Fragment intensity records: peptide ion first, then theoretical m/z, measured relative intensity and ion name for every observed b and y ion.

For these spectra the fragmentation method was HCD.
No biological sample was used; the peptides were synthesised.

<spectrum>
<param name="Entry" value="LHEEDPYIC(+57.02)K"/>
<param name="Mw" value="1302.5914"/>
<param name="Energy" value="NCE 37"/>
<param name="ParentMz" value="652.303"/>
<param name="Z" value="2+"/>
<data>
<Peak x="147.113" rel="0.15" ann="y1"/>
<Peak x="251.150" rel="0.95" ann="b2"/>
<Peak x="307.143" rel="1.00" ann="y2"/>
<Peak x="380.193" rel="0.24" ann="b3"/>
<Peak x="420.228" rel="0.25" ann="y3"/>
<Peak x="509.235" rel="0.06" ann="b4"/>
<Peak x="579.250" rel="0.02" ann="b9(2+)"/>
<Peak x="583.291" rel="0.06" ann="y4"/>
<Peak x="595.761" rel="0.10" ann="y9(2+)"/>
<Peak x="624.262" rel="0.27" ann="b5"/>
<Peak x="680.344" rel="0.53" ann="y5"/>
<Peak x="721.315" rel="0.07" ann="b6"/>
<Peak x="795.371" rel="0.03" ann="y6"/>
<Peak x="884.378" rel="0.18" ann="b7"/>
<Peak x="924.413" rel="0.04" ann="y7"/>
<Peak x="997.463" rel="0.02" ann="b8"/>
<Peak x="1053.456" rel="0.09" ann="y8"/>
</data>
</spectrum>

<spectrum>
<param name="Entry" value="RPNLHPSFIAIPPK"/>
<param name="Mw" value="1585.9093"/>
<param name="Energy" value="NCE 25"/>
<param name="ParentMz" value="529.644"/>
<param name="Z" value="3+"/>
<data>
<Peak x="147.113" rel="0.05" ann="y1"/>
<Peak x="244.166" rel="0.14" ann="y2"/>
<Peak x="309.677" rel="0.18" ann="b5(2+)"/>
<Peak x="341.218" rel="0.73" ann="y3"/>
<Peak x="358.204" rel="0.02" ann="b6(2+)"/>
<Peak x="401.720" rel="0.12" ann="b7(2+)"/>
<Peak x="454.302" rel="0.04" ann="y4"/>
<Peak x="475.254" rel="0.11" ann="b8(2+)"/>
<Peak x="481.288" rel="0.07" ann="b4"/>
<Peak x="485.292" rel="0.68" ann="y9(2+)"/>
<Peak x="525.340" rel="0.08" ann="y5"/>
<Peak x="531.796" rel="0.28" ann="b9(2+)"/>
<Peak x="553.821" rel="0.03" ann="y10(2+)"/>
<Peak x="567.314" rel="1.00" ann="b10(2+)"/>
<Peak x="610.364" rel="0.05" ann="y11(2+)"/>
<Peak x="618.347" rel="0.61" ann="b5"/>
<Peak x="623.856" rel="0.39" ann="b11(2+)"/>
<Peak x="638.424" rel="0.07" ann="y6"/>
<Peak x="672.383" rel="0.04" ann="b12(2+)"/>
<Peak x="715.400" rel="0.01" ann="b6"/>
<Peak x="715.911" rel="0.01" ann="y13(2+)"/>
<Peak x="785.492" rel="0.10" ann="y7"/>
<Peak x="802.432" rel="0.03" ann="b7"/>
<Peak x="872.524" rel="0.06" ann="y8"/>
<Peak x="969.577" rel="0.10" ann="y9"/>
<Peak x="1133.621" rel="0.02" ann="b10"/>
<Peak x="1246.705" rel="0.01" ann="b11"/>
</data>
</spectrum>

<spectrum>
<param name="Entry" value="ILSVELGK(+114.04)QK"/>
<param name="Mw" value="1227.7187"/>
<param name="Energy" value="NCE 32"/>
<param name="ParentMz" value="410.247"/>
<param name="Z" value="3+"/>
<data>
<Peak x="147.113" rel="0.09" ann="y1"/>
<Peak x="227.175" rel="0.29" ann="b2"/>
<Peak x="259.158" rel="0.06" ann="y3(2+)"/>
<Peak x="275.171" rel="0.19" ann="y2"/>
<Peak x="287.669" rel="0.02" ann="y4(2+)"/>
<Peak x="314.207" rel="0.09" ann="b3"/>
<Peak x="344.211" rel="0.03" ann="y5(2+)"/>
<Peak x="458.267" rel="0.02" ann="y7(2+)"/>
<Peak x="501.783" rel="0.02" ann="y8(2+)"/>
<Peak x="517.309" rel="0.37" ann="y3"/>
<Peak x="574.331" rel="1.00" ann="y4"/>
<Peak x="687.415" rel="0.64" ann="y5"/>
<Peak x="816.457" rel="0.69" ann="y6"/>
<Peak x="915.526" rel="0.11" ann="y7"/>
<Peak x="1002.558" rel="0.10" ann="y8"/>
</data>
</spectrum>

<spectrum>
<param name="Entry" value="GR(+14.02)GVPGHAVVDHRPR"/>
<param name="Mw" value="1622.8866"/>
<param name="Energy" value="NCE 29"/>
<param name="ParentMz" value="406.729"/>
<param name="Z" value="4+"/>
<data>
<Peak x="175.119" rel="0.03" ann="y1"/>
<Peak x="272.172" rel="0.07" ann="y2"/>
<Peak x="283.169" rel="1.00" ann="y4(2+)"/>
<Peak x="285.167" rel="0.01" ann="b3"/>
<Peak x="338.188" rel="0.23" ann="b7(2+)"/>
<Peak x="362.869" rel="0.03" ann="y9(3+)"/>
<Peak x="373.706" rel="0.27" ann="b8(2+)"/>
<Peak x="384.235" rel="0.06" ann="b4"/>
<Peak x="390.217" rel="0.03" ann="y6(2+)"/>
<Peak x="414.227" rel="0.01" ann="y11(3+)"/>
<Peak x="423.241" rel="0.08" ann="b9(2+)"/>
<Peak x="439.751" rel="0.05" ann="y7(2+)"/>
<Peak x="466.257" rel="0.05" ann="y13(3+)"/>
<Peak x="472.775" rel="0.02" ann="b10(2+)"/>
<Peak x="475.270" rel="0.14" ann="y8(2+)"/>
<Peak x="530.288" rel="0.11" ann="b11(2+)"/>
<Peak x="538.310" rel="0.18" ann="b6"/>
<Peak x="543.799" rel="0.02" ann="y9(2+)"/>
<Peak x="565.332" rel="0.02" ann="y4"/>
<Peak x="572.310" rel="0.02" ann="y10(2+)"/>
<Peak x="675.369" rel="0.02" ann="b7"/>
</data>
</spectrum>

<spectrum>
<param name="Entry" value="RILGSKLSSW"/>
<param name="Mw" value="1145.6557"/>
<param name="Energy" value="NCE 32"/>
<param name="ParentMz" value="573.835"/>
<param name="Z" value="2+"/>
<data>
<Peak x="205.097" rel="1.00" ann="y1"/>
<Peak x="270.192" rel="0.05" ann="b2"/>
<Peak x="292.129" rel="0.94" ann="y2"/>
<Peak x="379.161" rel="0.13" ann="y3"/>
<Peak x="383.277" rel="0.17" ann="b3"/>
<Peak x="384.758" rel="0.25" ann="b7(2+)"/>
<Peak x="428.274" rel="0.49" ann="b8(2+)"/>
<Peak x="439.243" rel="0.04" ann="y8(2+)"/>
<Peak x="440.298" rel="0.11" ann="b4"/>
<Peak x="471.790" rel="0.38" ann="b9(2+)"/>
<Peak x="527.330" rel="0.46" ann="b5"/>
<Peak x="655.425" rel="1.00" ann="b6"/>
<Peak x="768.509" rel="0.79" ann="b7"/>
<Peak x="855.541" rel="0.53" ann="b8"/>
<Peak x="877.478" rel="0.06" ann="y8"/>
<Peak x="942.573" rel="0.17" ann="b9"/>
</data>
</spectrum>

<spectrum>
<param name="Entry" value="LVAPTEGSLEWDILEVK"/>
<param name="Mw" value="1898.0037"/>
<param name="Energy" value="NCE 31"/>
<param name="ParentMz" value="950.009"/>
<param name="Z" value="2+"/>
<data>
<Peak x="147.113" rel="0.19" ann="y1"/>
<Peak x="213.160" rel="1.00" ann="b2"/>
<Peak x="246.181" rel="0.39" ann="y2"/>
<Peak x="284.197" rel="0.20" ann="b3"/>
<Peak x="375.224" rel="0.22" ann="y3"/>
<Peak x="488.308" rel="0.34" ann="y4"/>
<Peak x="601.392" rel="0.30" ann="y5"/>
<Peak x="611.340" rel="0.03" ann="b6"/>
<Peak x="668.361" rel="0.02" ann="b7"/>
<Peak x="716.419" rel="0.25" ann="y6"/>
<Peak x="755.393" rel="0.02" ann="b8"/>
<Peak x="759.888" rel="0.03" ann="y13(2+)"/>
<Peak x="808.414" rel="0.81" ann="y14(2+)"/>
<Peak x="843.933" rel="0.22" ann="y15(2+)"/>
<Peak x="902.498" rel="0.47" ann="y7"/>
<Peak x="1031.541" rel="0.41" ann="y8"/>
<Peak x="1144.625" rel="0.24" ann="y9"/>
<Peak x="1231.657" rel="0.20" ann="y10"/>
<Peak x="1288.678" rel="0.53" ann="y11"/>
<Peak x="1298.626" rel="0.02" ann="b12"/>
<Peak x="1417.721" rel="0.28" ann="y12"/>
<Peak x="1518.769" rel="0.22" ann="y13"/>
<Peak x="1615.821" rel="0.26" ann="y14"/>
<Peak x="1686.859" rel="0.06" ann="y15"/>
</data>
</spectrum>

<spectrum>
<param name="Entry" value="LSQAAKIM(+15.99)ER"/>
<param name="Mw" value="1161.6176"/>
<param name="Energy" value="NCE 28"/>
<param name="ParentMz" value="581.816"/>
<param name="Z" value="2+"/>
<data>
<Peak x="175.119" rel="0.10" ann="y1"/>
<Peak x="329.182" rel="0.10" ann="b3"/>
<Peak x="400.219" rel="0.20" ann="b4"/>
<Peak x="451.197" rel="0.10" ann="y3"/>
<Peak x="471.256" rel="0.10" ann="b5"/>
<Peak x="481.758" rel="0.60" ann="y8(2+)"/>
<Peak x="525.274" rel="1.00" ann="y9(2+)"/>
<Peak x="564.281" rel="0.50" ann="y4"/>
<Peak x="692.376" rel="0.40" ann="y5"/>
<Peak x="763.413" rel="0.50" ann="y6"/>
<Peak x="834.450" rel="0.40" ann="y7"/>
</data>
</spectrum>

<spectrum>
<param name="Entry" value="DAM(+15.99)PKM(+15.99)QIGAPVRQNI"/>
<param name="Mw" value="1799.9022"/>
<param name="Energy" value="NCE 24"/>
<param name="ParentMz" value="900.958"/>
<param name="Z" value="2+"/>
<data>
<Peak x="187.071" rel="0.01" ann="b2"/>
<Peak x="334.107" rel="0.08" ann="b3"/>
<Peak x="374.203" rel="0.02" ann="y3"/>
<Peak x="530.305" rel="0.09" ann="y4"/>
<Peak x="559.254" rel="0.02" ann="b5"/>
<Peak x="685.882" rel="0.02" ann="y12(2+)"/>
<Peak x="706.290" rel="0.03" ann="b6"/>
<Peak x="714.360" rel="0.04" ann="b13(2+)"/>
<Peak x="726.426" rel="0.33" ann="y6"/>
<Peak x="734.409" rel="1.00" ann="y13(2+)"/>
<Peak x="778.390" rel="0.08" ann="b14(2+)"/>
<Peak x="797.463" rel="0.06" ann="y7"/>
<Peak x="807.926" rel="0.18" ann="y14(2+)"/>
<Peak x="834.348" rel="0.04" ann="b7"/>
<Peak x="835.411" rel="0.13" ann="b15(2+)"/>
<Peak x="843.445" rel="0.55" ann="y15(2+)"/>
<Peak x="854.484" rel="0.34" ann="y8"/>
<Peak x="947.432" rel="0.10" ann="b8"/>
<Peak x="967.568" rel="0.08" ann="y9"/>
<Peak x="1004.454" rel="0.02" ann="b9"/>
<Peak x="1075.491" rel="0.07" ann="b10"/>
<Peak x="1095.627" rel="0.08" ann="y10"/>
<Peak x="1242.662" rel="0.07" ann="y11"/>
<Peak x="1271.612" rel="0.02" ann="b12"/>
<Peak x="1467.810" rel="0.03" ann="y13"/>
</data>
</spectrum>

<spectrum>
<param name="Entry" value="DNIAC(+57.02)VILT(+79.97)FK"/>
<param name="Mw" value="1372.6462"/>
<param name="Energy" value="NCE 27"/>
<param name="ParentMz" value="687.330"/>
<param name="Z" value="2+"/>
<data>
<Peak x="147.113" rel="0.10" ann="y1"/>
<Peak x="230.077" rel="1.00" ann="b2"/>
<Peak x="294.181" rel="0.08" ann="y2"/>
<Peak x="343.161" rel="0.51" ann="b3"/>
<Peak x="414.198" rel="0.17" ann="b4"/>
<Peak x="475.195" rel="0.11" ann="y3"/>
<Peak x="588.279" rel="0.09" ann="y4"/>
<Peak x="701.363" rel="0.20" ann="y5"/>
<Peak x="786.381" rel="0.07" ann="b7"/>
<Peak x="800.432" rel="0.26" ann="y6"/>
<Peak x="960.462" rel="0.42" ann="y7"/>
<Peak x="1031.500" rel="0.95" ann="y8"/>
<Peak x="1144.584" rel="0.17" ann="y9"/>
</data>
</spectrum>

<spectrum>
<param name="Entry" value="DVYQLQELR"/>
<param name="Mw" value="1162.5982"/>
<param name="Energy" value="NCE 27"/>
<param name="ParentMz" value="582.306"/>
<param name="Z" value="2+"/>
<data>
<Peak x="175.119" rel="0.10" ann="y1"/>
<Peak x="215.103" rel="0.33" ann="b2"/>
<Peak x="288.203" rel="0.15" ann="y2"/>
<Peak x="378.166" rel="0.12" ann="b3"/>
<Peak x="393.727" rel="0.05" ann="y6(2+)"/>
<Peak x="417.246" rel="0.19" ann="y3"/>
<Peak x="475.259" rel="0.46" ann="y7(2+)"/>
<Peak x="506.225" rel="0.10" ann="b4"/>
<Peak x="545.304" rel="0.57" ann="y4"/>
<Peak x="619.309" rel="0.05" ann="b5"/>
<Peak x="658.388" rel="1.00" ann="y5"/>
<Peak x="786.447" rel="0.60" ann="y6"/>
<Peak x="876.410" rel="0.01" ann="b7"/>
<Peak x="949.510" rel="0.66" ann="y7"/>
</data>
</spectrum>

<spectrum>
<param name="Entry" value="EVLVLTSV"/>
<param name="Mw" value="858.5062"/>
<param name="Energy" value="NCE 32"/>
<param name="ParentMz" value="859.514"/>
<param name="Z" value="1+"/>
<data>
<Peak x="205.118" rel="0.09" ann="y2"/>
<Peak x="229.118" rel="0.43" ann="b2"/>
<Peak x="306.166" rel="0.07" ann="y3"/>
<Peak x="342.202" rel="1.00" ann="b3"/>
<Peak x="419.250" rel="0.03" ann="y4"/>
<Peak x="441.271" rel="0.42" ann="b4"/>
<Peak x="518.318" rel="0.02" ann="y5"/>
<Peak x="554.355" rel="0.08" ann="b5"/>
<Peak x="655.403" rel="0.03" ann="b6"/>
</data>
</spectrum>

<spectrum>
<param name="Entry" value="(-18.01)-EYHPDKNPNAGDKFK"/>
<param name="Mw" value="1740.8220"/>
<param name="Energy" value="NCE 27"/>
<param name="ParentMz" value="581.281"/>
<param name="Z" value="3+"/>
<data>
<Peak x="147.113" rel="0.08" ann="y1"/>
<Peak x="294.181" rel="0.07" ann="y2"/>
<Peak x="412.162" rel="0.65" ann="b3"/>
<Peak x="422.276" rel="0.11" ann="y3"/>
<Peak x="433.693" rel="0.05" ann="b7(2+)"/>
<Peak x="438.732" rel="0.41" ann="y8(2+)"/>
<Peak x="482.220" rel="0.04" ann="b8(2+)"/>
<Peak x="495.754" rel="0.04" ann="y9(2+)"/>
<Peak x="509.214" rel="0.01" ann="b4"/>
<Peak x="537.303" rel="0.01" ann="y4"/>
<Peak x="539.241" rel="0.13" ann="b9(2+)"/>
<Peak x="559.801" rel="0.08" ann="y10(2+)"/>
<Peak x="574.760" rel="0.07" ann="b10(2+)"/>
<Peak x="594.325" rel="0.19" ann="y5"/>
<Peak x="617.315" rel="0.05" ann="y11(2+)"/>
<Peak x="624.241" rel="0.04" ann="b5"/>
<Peak x="660.784" rel="0.11" ann="b12(2+)"/>
<Peak x="665.362" rel="0.20" ann="y6"/>
<Peak x="665.841" rel="1.00" ann="y12(2+)"/>
<Peak x="724.831" rel="0.08" ann="b13(2+)"/>
<Peak x="734.371" rel="0.02" ann="y13(2+)"/>
<Peak x="752.336" rel="0.09" ann="b6"/>
<Peak x="779.405" rel="0.06" ann="y7"/>
<Peak x="798.365" rel="0.10" ann="b14(2+)"/>
<Peak x="866.379" rel="0.11" ann="b7"/>
<Peak x="876.457" rel="0.13" ann="y8"/>
<Peak x="990.500" rel="0.02" ann="y9"/>
</data>
</spectrum>